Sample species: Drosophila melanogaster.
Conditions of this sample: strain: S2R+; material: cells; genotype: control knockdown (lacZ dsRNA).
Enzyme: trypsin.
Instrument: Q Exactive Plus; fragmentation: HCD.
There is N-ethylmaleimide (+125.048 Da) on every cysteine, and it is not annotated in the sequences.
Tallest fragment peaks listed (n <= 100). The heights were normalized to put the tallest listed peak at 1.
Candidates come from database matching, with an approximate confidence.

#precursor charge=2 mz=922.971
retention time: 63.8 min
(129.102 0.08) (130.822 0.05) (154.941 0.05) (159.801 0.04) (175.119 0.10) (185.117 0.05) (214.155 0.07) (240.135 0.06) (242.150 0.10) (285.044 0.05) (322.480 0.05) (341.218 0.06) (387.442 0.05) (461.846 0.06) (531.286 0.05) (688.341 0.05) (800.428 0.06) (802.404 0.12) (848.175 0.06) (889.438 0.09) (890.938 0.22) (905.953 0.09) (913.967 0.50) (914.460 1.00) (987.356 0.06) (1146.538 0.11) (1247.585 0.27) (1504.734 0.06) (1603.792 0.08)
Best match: QLVEKTEQTQENELR
Probability correct: 0.99
Modified residues: none; Share of listed intensity explained: 72%; Residues the ladder does not order: Q1-L2, E7-Q8, T9-E11, N12-L14
Peaks accounted for: y1 175.119 | y4 531.286 | y7 889.438 | y9 1146.538 | y10 1247.585 | y11(2+) 688.341 | y12 1504.734 | y13 1603.792 | y13(2+) 802.404 | b2 242.150 | b3 341.218 | a2 214.155 | parent-H2O(2+) 913.967 | parent-NH3(2+) 914.460